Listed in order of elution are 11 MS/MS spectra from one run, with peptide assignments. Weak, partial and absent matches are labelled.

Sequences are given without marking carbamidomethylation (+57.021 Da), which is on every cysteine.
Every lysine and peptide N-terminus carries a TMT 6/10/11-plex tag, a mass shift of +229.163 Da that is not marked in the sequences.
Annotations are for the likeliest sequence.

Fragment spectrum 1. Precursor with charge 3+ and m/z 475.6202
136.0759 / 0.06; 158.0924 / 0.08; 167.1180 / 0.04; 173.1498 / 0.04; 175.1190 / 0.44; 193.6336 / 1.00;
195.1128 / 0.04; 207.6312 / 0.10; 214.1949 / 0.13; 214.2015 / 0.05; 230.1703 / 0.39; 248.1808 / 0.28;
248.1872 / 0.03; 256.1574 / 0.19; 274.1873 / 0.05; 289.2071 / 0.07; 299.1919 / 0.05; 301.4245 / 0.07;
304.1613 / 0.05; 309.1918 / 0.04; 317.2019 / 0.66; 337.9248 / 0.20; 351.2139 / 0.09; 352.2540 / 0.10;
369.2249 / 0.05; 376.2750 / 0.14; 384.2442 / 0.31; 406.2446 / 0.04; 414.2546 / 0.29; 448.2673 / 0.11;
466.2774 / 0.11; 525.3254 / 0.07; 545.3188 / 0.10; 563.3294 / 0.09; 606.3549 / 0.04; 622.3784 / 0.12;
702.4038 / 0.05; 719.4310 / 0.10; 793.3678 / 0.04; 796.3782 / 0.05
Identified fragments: y1 at 175.1190 | y4 at 525.3254 | y5 at 622.3784 | y6 at 719.4310 | b1 at 317.2019 | b2 at 414.2546 | y1-NH3 at 158.0924 | y6-NH3 at 702.4038 | a1 at 289.2071 | internal PPR at 351.2139 | internal PPPR at 448.2673 | internal PPPPR at 545.3188 | tag ion at 230.1703
Candidate peptides:
* SPPPPPPPPRR at M+1 - confident

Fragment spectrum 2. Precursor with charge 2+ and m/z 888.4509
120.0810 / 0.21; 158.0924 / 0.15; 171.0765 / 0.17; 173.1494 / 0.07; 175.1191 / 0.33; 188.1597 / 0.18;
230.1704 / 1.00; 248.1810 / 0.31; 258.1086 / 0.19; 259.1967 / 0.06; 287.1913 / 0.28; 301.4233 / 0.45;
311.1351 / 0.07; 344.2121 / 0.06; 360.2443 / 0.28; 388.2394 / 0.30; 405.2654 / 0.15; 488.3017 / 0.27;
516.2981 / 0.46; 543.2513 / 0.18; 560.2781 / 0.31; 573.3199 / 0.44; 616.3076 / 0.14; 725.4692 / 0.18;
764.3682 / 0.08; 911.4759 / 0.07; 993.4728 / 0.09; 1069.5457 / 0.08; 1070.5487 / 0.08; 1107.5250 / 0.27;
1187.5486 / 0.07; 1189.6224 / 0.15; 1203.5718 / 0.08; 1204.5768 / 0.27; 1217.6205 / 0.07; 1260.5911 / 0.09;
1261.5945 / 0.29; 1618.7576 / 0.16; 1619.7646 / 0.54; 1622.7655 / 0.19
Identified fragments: y1 at 175.1191 | y6 at 560.2781 | y8 at 764.3682 | y11 at 993.4728 | y13 at 1203.5718 | y14 at 1260.5911 | b1 at 287.1913 | b2 at 388.2394 | b3 at 516.2981 | b4 at 573.3199 | b8 at 911.4759 | b10 at 1069.5457 | y1-NH3 at 158.0924 | y6-NH3 at 543.2513 | a1 at 259.1967 | a2 at 360.2443 | a3 at 488.3017 | internal P(ox)G at 171.0765 | internal P(ox)GS at 258.1086 | immonium F at 120.0810 | tag ion at 230.1704 | b10 iso1 at 1070.5487
Candidate peptides:
* GTQGPP(ox)GATGFP(ox)GSAGR - leaning

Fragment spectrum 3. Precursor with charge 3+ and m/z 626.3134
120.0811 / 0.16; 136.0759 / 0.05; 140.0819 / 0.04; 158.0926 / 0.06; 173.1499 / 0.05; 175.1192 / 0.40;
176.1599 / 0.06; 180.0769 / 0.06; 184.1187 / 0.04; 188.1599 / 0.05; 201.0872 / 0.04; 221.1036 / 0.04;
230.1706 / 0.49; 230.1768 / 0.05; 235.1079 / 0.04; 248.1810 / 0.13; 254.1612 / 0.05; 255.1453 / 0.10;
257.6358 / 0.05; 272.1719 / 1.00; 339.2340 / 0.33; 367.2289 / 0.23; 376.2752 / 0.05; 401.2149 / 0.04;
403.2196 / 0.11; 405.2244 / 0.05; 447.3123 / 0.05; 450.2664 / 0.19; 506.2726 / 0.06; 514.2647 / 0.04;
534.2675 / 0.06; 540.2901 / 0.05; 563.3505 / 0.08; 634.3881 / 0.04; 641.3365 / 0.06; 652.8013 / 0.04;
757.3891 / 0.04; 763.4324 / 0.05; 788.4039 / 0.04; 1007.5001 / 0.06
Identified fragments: y1 at 175.1192 | y2 at 272.1719 | y3 at 401.2149 | y6++ at 403.2196 | b1 at 367.2289 | b1++ at 184.1187 | b2 at 514.2647 | b2++ at 257.6358 | y1-NH3 at 158.0926 | y2-H2O at 254.1612 | y2-NH3 at 255.1453 | y4-NH3 at 540.2901 | y5-NH3 at 641.3365 | y6-NH3 at 788.4039 | b2-CH4SO at 450.2664 | b3-CH4SO at 563.3505 | b4-CH4SO at 634.3881 | b5-CH4SO at 763.4324 | b7-CH4SO at 1007.5001 | a1 at 339.2340 | internal AE at 201.0872 | internal FTR at 405.2244 | internal FTRE at 534.2675 | immonium F at 120.0811 | tag ion at 230.1706
Candidate peptides:
* HM(ox)LAEEDFTREPR at M+1 - confident
Protein: Disks large homolog 3 (Dlg3, P70175) | Organism: Mus musculus

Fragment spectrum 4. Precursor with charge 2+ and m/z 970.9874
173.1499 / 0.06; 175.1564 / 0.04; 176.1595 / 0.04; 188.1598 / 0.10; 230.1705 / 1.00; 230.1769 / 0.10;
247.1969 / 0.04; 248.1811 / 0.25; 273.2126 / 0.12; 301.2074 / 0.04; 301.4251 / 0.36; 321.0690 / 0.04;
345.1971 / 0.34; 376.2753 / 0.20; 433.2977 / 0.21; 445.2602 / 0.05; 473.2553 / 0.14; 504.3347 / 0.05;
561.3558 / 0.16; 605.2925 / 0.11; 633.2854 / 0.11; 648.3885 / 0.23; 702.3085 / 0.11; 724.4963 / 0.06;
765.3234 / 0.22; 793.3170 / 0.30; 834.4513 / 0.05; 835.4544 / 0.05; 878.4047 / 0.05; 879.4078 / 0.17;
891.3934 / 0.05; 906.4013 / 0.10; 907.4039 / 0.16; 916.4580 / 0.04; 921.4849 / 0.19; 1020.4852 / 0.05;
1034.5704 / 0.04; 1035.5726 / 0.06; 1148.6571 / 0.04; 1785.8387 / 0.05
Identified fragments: y1 at 376.2753 | y2 at 433.2977 | y3 at 504.3347 | y4 at 561.3558 | y5 at 648.3885 | y7 at 834.4513 | y8 at 921.4849 | y9 at 1034.5704 | b1 at 345.1971 | b2 at 473.2553 | b3 at 633.2854 | b4 at 793.3170 | b5 at 906.4013 | a2 at 445.2602 | a3 at 605.2925 | a4 at 765.3234 | a5 at 878.4047 | internal CC at 321.0690 | tag ion at 230.1705 | y7 iso1 at 835.4544 | a5 iso1 at 879.4078 | b5 iso1 at 907.4039 | y9 iso1 at 1035.5726
Candidate peptides:
* DQCCIISGESGAGK at M+1 - confident

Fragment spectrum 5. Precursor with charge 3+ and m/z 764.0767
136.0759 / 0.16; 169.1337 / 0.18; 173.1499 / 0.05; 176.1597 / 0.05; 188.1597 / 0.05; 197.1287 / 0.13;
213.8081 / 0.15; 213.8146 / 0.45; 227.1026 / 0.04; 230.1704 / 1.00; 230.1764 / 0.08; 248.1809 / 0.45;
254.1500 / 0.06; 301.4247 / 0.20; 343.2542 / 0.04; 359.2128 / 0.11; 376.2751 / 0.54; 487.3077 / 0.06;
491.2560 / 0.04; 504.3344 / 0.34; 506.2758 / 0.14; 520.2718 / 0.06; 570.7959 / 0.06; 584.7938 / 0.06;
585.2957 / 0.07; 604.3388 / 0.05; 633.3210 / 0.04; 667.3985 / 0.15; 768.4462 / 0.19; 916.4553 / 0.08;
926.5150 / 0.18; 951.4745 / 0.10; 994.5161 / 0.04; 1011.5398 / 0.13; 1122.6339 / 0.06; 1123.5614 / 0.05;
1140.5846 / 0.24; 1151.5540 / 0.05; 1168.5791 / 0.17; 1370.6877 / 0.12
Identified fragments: y1 at 376.2751 | y2 at 504.3344 | y3 at 667.3985 | y4 at 768.4462 | y6 at 926.5150 | y8 at 1122.6339 | b1 at 343.2542 | b7++ at 520.2718 | b8 at 1168.5791 | b8++ at 584.7938 | b9++ at 633.3210 | y2-NH3 at 487.3077 | b6-NH3 at 951.4745 | b8-NH3 at 1151.5540 | a8 at 1140.5846 | internal PVG at 254.1500 | immonium Y at 136.0759 | tag ion at 230.1704 | b8++ iso1 at 585.2957
Candidate peptides:
* LRED(-h2o)ENAEPVGTTYQK - leaning
* LRE(-h2o)DENAEPVGTTYQK - doubtful
* LREDE(-h2o)NAEPVGTTYQK - doubtful
The peaks do not settle the modification site.
Protein: Drebrin (Dbn1, Q9QXS6) | Organism: Mus musculus

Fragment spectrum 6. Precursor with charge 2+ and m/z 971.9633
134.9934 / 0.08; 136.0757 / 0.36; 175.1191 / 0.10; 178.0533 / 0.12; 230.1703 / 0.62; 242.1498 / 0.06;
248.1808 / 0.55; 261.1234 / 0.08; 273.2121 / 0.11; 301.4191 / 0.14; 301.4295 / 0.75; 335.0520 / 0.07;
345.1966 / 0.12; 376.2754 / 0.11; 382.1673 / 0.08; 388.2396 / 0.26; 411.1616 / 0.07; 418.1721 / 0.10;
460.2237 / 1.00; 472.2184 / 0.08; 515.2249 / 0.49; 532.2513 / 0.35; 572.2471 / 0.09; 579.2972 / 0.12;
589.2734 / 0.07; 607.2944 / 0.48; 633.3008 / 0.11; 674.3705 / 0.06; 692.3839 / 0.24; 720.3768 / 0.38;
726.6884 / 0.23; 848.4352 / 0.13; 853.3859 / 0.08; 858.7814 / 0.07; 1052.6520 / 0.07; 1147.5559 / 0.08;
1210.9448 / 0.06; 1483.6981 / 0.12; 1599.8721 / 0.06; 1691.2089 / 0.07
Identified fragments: y1 at 175.1191 | y4 at 532.2513 | y5 at 633.3008 | y7 at 853.3859 | y12 at 1483.6981 | b1 at 345.1966 | b2 at 460.2237 | b3 at 607.2944 | b4 at 720.3768 | b5 at 848.4352 | b8 at 1147.5559 | y3-NH3 at 418.1721 | y4-NH3 at 515.2249 | a3 at 579.2972 | a4 at 692.3839 | internal LQ at 242.1498 | internal PY at 261.1234 | immonium Y at 136.0757 | tag ion at 230.1703
Candidate peptides:
* DDFLQQNGYTPYD(-h2o)R - fairly confident
Mass error: +3.1 ppm | Protein: V-type proton ATPase catalytic subunit A (Atp6v1a, P50516) | Organism: Mus musculus

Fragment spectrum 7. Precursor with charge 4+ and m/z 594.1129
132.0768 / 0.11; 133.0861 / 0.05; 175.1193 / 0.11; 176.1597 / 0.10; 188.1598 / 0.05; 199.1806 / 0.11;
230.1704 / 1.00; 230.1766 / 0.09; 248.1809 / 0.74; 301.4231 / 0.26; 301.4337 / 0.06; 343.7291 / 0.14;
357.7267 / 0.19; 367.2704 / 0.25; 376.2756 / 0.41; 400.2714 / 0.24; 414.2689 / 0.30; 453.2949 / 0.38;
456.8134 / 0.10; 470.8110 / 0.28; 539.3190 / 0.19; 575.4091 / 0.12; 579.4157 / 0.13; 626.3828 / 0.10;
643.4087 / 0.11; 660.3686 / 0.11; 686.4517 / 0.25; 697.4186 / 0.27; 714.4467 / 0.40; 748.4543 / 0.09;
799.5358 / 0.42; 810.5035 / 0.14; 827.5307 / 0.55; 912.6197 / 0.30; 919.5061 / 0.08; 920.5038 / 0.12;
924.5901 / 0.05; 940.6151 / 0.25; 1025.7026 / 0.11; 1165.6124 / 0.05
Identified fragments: y1 at 376.2756 | y2++ at 367.2704 | y4++ at 453.2949 | y6++ at 539.3190 | y8++ at 660.3686 | b4 at 643.4087 | b5 at 714.4467 | b5++ at 357.7267 | b6 at 827.5307 | b6++ at 414.2689 | b7 at 940.6151 | b7++ at 470.8110 | b4-NH3 at 626.3828 | b5-NH3 at 697.4186 | b6-NH3 at 810.5035 | a5 at 686.4517 | a6 at 799.5358 | a7 at 912.6197 | tag ion at 230.1704
Candidate peptides:
* RGISALLLNQGN(deam)GDKK at M+1 - fairly confident

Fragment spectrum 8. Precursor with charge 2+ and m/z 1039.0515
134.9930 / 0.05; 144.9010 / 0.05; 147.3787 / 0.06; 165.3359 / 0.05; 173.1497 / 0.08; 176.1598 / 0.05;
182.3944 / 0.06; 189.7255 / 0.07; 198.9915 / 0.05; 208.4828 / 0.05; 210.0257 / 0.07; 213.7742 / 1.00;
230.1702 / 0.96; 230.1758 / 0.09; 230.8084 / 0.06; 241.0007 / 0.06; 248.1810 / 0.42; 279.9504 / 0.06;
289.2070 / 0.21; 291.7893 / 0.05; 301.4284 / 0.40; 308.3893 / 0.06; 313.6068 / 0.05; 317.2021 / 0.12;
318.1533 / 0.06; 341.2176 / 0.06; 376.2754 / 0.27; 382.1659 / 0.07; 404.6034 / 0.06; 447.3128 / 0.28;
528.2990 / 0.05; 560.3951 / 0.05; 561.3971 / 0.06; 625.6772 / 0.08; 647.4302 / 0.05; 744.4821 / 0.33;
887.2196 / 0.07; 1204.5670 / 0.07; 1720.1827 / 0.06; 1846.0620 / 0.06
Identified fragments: y1 at 376.2754 | y2 at 447.3128 | y3 at 560.3951 | y4 at 647.4302 | y5 at 744.4821 | b1 at 317.2021 | b10 at 1204.5670 | a1 at 289.2070 | tag ion at 230.1702
Candidate peptides:
* SPGTSMN(deam)GLEEPSIAK - fairly confident
Mass error: +3.4 ppm | Protein: [F-actin]-monooxygenase MICAL3 (Mical3, Q8CJ19) | Organism: Mus musculus

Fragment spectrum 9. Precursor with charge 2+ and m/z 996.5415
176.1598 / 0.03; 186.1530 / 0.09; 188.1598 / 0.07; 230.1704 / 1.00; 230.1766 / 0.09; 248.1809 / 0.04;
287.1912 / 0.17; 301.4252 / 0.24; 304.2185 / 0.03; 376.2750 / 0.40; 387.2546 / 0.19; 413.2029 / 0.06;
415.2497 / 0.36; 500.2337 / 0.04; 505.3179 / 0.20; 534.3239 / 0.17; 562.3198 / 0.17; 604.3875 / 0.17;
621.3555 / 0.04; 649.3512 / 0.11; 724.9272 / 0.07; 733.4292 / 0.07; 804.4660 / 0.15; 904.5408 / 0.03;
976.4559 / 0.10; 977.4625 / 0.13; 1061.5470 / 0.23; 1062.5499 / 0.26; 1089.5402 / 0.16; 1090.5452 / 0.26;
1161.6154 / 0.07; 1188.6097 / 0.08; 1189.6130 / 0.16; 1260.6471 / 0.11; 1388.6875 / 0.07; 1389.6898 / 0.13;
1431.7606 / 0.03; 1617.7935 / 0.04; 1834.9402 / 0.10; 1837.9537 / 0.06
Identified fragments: y1 at 376.2750 | y2 at 505.3179 | y3 at 604.3875 | y4 at 733.4292 | y5 at 804.4660 | b1 at 287.1912 | b2 at 415.2497 | b3 at 562.3198 | b4 at 649.3512 | b7 at 976.4559 | b8 at 1089.5402 | b9 at 1188.6097 | b11 at 1388.6875 | a2 at 387.2546 | a3 at 534.3239 | a4 at 621.3555 | a8 at 1061.5470 | tag ion at 230.1704 | a8 iso1 at 1062.5499
Candidate peptides:
* GQFSTD(-h2o)ELVAEVEK - leaning
* GQFSTDE(-h2o)LVAEVEK - doubtful
The peaks do not settle the modification site.

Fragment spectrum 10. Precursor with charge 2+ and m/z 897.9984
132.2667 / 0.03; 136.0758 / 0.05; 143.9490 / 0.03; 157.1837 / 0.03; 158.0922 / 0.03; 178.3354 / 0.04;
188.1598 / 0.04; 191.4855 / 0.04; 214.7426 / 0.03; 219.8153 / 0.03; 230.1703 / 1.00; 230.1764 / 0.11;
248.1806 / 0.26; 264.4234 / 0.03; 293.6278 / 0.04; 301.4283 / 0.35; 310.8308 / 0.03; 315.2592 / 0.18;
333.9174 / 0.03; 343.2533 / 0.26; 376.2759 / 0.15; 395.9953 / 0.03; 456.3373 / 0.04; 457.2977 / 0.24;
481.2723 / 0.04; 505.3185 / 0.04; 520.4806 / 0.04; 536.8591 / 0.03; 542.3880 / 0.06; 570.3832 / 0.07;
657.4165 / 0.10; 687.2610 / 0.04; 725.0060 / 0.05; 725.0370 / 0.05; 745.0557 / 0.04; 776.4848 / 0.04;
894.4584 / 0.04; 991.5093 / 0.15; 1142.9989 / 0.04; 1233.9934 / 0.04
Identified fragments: y1 at 376.2759 | y2 at 505.3185 | y6 at 894.4584 | y7 at 991.5093 | b1 at 343.2533 | b2 at 457.2977 | b3 at 570.3832 | b4 at 657.4165 | a1 at 315.2592 | a3 at 542.3880 | tag ion at 230.1703
Candidate peptides:
* LNISFPATGCQ(deam)K - confident
Mass error: +4.0 ppm | Protein: Small ribosomal subunit protein eS6 (Rps6, P62754) | Organism: Mus musculus

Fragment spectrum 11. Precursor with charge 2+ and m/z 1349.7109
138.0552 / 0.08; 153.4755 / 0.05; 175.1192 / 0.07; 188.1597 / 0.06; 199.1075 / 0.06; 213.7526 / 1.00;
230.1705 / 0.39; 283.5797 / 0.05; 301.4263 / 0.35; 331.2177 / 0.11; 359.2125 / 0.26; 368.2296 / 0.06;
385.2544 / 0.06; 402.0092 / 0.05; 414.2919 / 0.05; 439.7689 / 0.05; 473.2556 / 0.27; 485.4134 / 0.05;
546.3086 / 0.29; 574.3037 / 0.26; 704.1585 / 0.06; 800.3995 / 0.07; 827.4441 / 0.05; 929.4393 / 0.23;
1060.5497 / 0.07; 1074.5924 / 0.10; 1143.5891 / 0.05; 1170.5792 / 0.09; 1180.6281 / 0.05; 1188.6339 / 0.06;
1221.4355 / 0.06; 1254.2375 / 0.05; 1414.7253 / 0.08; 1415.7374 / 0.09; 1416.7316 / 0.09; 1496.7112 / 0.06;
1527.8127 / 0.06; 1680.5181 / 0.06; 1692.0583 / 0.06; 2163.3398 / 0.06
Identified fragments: y1 at 175.1192 | y3 at 385.2544 | y9 at 1074.5924 | y10 at 1188.6339 | y12 at 1414.7253 | y13 at 1527.8127 | b1 at 359.2125 | b2 at 473.2556 | b3 at 574.3037 | b5 at 800.3995 | b6 at 929.4393 | b8 at 1170.5792 | y3-NH3 at 368.2296 | a1 at 331.2177 | a3 at 546.3086 | internal TP at 199.1075 | tag ion at 230.1705 | y12 iso1 at 1415.7374 | y12 iso2 at 1416.7316
Candidate peptides:
* ENTPEELQLPENPYLQTSPLR at M+1 - confident
Protein: Cingulin-like protein 1 (Cgnl1, Q6AW69) | Organism: Mus musculus

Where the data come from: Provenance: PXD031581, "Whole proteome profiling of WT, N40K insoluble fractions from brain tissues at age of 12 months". The biological material was derived from Mus musculus. Sample details: run type: fraction series; material: hippocampus; time: 12 months of age; extract: RIPA-insoluble fraction (8 M urea, 2% SDS); tmt mix: wild type and N40K transgenic; fraction: 32. The peptides come from proteins digested with trypsin. MS instrument: Q Exactive HF | fragmentation: HCD.